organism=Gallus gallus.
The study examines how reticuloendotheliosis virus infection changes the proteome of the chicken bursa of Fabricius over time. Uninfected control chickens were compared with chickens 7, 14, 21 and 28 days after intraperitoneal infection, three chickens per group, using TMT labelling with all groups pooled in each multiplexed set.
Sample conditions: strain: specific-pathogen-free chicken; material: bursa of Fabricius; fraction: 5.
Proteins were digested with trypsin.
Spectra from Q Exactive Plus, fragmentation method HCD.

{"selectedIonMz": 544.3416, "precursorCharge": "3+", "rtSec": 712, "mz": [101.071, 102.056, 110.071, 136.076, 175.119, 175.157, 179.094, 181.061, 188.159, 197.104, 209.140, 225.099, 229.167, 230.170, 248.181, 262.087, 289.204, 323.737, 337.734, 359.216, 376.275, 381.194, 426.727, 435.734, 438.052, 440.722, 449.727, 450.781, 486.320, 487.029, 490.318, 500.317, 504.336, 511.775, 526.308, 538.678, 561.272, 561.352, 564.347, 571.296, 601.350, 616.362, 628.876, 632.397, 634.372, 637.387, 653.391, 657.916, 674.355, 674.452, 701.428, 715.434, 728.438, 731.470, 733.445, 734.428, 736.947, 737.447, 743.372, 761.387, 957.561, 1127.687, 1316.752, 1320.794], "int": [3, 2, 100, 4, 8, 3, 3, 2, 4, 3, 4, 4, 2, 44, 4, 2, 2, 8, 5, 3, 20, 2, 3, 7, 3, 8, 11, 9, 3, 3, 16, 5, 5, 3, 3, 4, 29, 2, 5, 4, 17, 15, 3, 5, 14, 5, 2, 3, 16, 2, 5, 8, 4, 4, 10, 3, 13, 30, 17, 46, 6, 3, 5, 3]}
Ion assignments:
376.275 y1 +K[TMT6plex]
504.336 y2 +Q
632.397 y3 +Q
731.470 y4 +V
957.561 y6 +PE
657.916 y7^2 +K[TMT6plex]
674.452 b2 +[TMT6plex]-SK[TMT6plex]
337.734 b2^2
450.781 b4^2 +PE
500.317 b5^2 +V
1127.687 b6 +Q
564.347 b6^2
289.204 a1
101.071 immonium Q
102.056 immonium E
230.170 tag ion
Best match: [TMT6plex]-SK[TMT6plex]PEVQQK[TMT6plex] [0.90]
Formula: C64[13C]12H130N15[15N]3O20; Monoisotopic mass: 1630.0022 Da; Intensity explained: 21%; Bonds covered: 6 of 7; Organism: Gallus gallus; Observed mass: 1630.003 Da; Residues the ladder does not order: P3-E4